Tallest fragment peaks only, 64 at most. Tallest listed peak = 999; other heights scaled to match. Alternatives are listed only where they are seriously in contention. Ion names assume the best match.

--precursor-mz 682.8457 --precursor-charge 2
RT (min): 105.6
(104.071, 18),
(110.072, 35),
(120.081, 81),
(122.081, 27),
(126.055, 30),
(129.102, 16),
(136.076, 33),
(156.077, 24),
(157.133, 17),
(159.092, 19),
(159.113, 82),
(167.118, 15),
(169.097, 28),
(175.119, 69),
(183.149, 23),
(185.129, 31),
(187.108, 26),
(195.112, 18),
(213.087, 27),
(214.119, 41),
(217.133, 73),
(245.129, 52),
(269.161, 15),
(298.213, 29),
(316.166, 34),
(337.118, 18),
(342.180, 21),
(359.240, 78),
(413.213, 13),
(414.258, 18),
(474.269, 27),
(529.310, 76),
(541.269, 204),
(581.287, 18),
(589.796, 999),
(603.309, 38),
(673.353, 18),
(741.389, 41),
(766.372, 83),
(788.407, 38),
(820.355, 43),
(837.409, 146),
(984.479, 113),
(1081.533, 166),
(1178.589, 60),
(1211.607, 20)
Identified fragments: 175.119 y(1) | 359.240 y(3) | 474.269 y(4) | 603.309 y(5) | 766.372 y(6) | 837.409 y(7) | 984.479 y(8) | 1081.533 y(9) | 541.269 y(9)++ | 1178.589 y(10) | 589.796 y(10)++ | 187.108 b(2) | 581.287 y(10)-NH3++ | 169.097 b(2)-H2O | 159.113 a(2) | 157.133 int IA-CO | 167.118 int PP-CO | 185.129 int IA | 195.112 int PP | 217.133 int PF-CO | 245.129 int PF | 316.166 int PFA | 342.180 int PPF | 120.081 imm. F | 136.076 imm. Y
Suggested sequence: SVPPFAYEDIAR
ID confidence: very high, 99%
Chemical formula: C63H93N15O19
Precursor error: -0.3 ppm
Bond coverage: 9 of 11
Measured neutral mass: 1363.677 Da

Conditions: The sample originates from Homo sapiens. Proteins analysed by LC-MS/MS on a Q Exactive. Sample conditions: method: Q Exactive, LC-MS/MS. Tandem mass spectra were obtained by HCD.